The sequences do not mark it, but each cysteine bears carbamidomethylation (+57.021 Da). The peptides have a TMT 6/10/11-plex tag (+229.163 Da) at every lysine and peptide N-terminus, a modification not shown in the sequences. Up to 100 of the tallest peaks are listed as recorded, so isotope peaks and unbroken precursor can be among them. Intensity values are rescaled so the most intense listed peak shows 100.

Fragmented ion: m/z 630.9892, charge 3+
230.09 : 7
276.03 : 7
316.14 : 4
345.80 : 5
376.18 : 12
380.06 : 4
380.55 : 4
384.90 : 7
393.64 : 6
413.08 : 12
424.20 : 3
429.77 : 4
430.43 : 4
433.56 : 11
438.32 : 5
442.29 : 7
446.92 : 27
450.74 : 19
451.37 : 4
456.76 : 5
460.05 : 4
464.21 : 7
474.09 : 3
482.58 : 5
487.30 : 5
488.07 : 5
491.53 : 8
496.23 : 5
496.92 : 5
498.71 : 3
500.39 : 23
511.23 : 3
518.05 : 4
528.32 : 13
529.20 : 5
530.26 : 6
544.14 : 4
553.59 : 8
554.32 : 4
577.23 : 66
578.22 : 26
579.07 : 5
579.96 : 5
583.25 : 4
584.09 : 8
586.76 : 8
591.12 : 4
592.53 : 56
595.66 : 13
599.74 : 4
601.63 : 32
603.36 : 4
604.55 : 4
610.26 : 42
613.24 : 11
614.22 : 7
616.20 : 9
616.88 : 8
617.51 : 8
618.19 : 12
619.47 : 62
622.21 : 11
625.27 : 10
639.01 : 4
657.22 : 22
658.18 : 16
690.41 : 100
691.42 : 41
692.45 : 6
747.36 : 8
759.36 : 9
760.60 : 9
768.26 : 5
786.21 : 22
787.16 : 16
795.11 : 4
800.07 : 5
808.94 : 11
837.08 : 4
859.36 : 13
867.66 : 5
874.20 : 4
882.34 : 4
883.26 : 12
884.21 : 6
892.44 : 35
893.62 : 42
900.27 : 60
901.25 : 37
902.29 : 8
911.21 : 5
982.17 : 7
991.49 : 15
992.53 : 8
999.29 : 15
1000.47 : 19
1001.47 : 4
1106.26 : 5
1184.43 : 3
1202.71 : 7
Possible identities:
  SFLIW[Oxidation]VNEEDHTR: 90%
PTMs: oxidation on W5
Calculated mass: 1889.9475 Da
Mass error: -0.9 ppm
Share of listed intensity explained: 52%
Cleavages seen: 11 of 12
From protein: Creatine kinase U-type, mitochondrial (Ckmt1, P30275)
Precursor neutral mass: 1889.946 Da
Peak identities:
276.03  y2
393.64  y6++
413.08  y3
446.92  b5++
450.74  y7++
464.21  b2
496.23  b6++
500.39  y8++
528.32  y4
529.20  y4 isotope
553.59  b7++
577.23  b3
578.22  b3 isotope
601.63  y9++
618.19  b8++
625.27  p-H2O+++
657.22  y5
690.41  b4
691.42  b4 isotope
768.26  y6-H2O
786.21  y6
859.36  b12++
882.34  y7-H2O
883.26  y7-NH3
884.21  y7-NH3 isotope
892.44  b5
900.27  y7
901.25  y7 isotope
991.49  b6
992.53  b6 isotope
999.29  y8

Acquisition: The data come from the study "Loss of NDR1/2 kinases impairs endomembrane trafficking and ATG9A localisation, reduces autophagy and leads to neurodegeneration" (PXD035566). The sample is from Mus musculus. Experimental condition: strain: C57BL/6J background; material: hippocampus; time: postnatal day 20; extract: total proteome (phospho-enrichment flow-through), high-pH reversed-phase fraction; tmt mix: 5 control and 5 Ndr1/2 double knockout hippocampi; fraction: high-pH fraction 4. Cleavage enzyme: trypsin. Instrument: Orbitrap Eclipse, CID. The fragment scans are low resolution (about ±0.5 m/z).